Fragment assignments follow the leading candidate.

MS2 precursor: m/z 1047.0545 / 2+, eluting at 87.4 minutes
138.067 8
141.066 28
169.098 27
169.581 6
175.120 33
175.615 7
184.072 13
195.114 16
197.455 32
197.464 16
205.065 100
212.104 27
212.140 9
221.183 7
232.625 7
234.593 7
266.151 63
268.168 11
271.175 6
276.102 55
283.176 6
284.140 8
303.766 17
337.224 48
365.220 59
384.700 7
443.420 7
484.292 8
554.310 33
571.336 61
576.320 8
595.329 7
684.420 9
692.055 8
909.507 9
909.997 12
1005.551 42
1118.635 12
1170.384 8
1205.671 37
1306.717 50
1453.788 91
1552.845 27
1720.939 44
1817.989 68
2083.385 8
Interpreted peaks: 175.12 is y1 | 571.34 is y4 | 684.42 is y5 | 1005.55 is y8 | 1118.64 is y9 | 1205.67 is y10 | 1306.72 is y11 | 1453.79 is y12 | 1552.85 is y13 | 1720.94 is y15 | 1817.99 is y16 | 909.51 is y16^2 | 205.07 is b2 | 276.10 is b3 | 271.18 is y2-NH3 | 554.31 is y4-NH3 | 141.07 is b2-CH4SO | 212.10 is b3-CH4SO | 169.10 is internal AP | 195.11 is internal PP | 266.15 is internal APP | 268.17 is internal PAV | 284.14 is internal PW | 365.22 is internal PPAV
ID: M(ox)GAPPAVFTSISSFLPWIR
Confidence in the match: firm, 99%
Modifications: oxidation on M1; Explained intensity: 78%; Cleavages seen: 12 of 18; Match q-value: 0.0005; Source protein: Cathepsin G (CTSG, A0A5F5PKL6); Location: 221-239; Taxon: Equus caballus; Neutral mass: 2092.094 Da

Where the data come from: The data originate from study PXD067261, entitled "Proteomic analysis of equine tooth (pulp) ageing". Organism: Equus caballus. Recorded for this sample: material: dental pulp of cheek tooth; extract: guanidine hydrochloride extract. Cleaved with trypsin. Measurements were performed with Q Exactive HF as the instrument.